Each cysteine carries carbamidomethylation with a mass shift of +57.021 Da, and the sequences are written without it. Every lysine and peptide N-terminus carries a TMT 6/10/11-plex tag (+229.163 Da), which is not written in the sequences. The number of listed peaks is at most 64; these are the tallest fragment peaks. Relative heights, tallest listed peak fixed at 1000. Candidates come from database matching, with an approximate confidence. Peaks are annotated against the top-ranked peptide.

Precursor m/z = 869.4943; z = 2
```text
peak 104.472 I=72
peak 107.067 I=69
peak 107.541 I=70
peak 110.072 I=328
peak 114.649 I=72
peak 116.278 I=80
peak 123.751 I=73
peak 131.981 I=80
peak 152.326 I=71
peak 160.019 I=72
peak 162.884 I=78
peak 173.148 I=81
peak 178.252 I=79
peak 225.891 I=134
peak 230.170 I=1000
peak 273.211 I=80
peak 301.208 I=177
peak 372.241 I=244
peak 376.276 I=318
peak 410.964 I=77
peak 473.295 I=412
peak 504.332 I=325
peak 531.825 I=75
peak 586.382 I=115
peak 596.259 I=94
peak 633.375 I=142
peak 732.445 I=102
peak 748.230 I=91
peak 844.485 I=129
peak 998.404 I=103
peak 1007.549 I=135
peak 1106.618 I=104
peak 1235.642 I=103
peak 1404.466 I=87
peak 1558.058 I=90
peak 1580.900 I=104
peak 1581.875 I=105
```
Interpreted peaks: 376.276 = y1, 504.332 = y2, 633.375 = y3, 732.445 = y4, 301.208 = b1, 372.241 = b2, 473.295 = b3, 586.382 = b4, 273.211 = a1, 230.170 = intact tag
ID: AATLQEYVEQK (99%)
PTMs: only the fixed ones
Calculated monoisotopic mass: 1736.9714 Da
Precursor mass error: +1.5 ppm
Cleavages seen: 8 of 10
Organism: Homo sapiens
Specificity: one end was not made by the enzyme
Order not shown by the fragments: Q5-Y7

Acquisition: Species: Homo sapiens. Conditions of this sample: material: lysate mix of HEK293, K-562, HepG2 cells and placenta; method: kinobeads pull-down, TMT labelled. Peptides were produced with trypsin as the protease.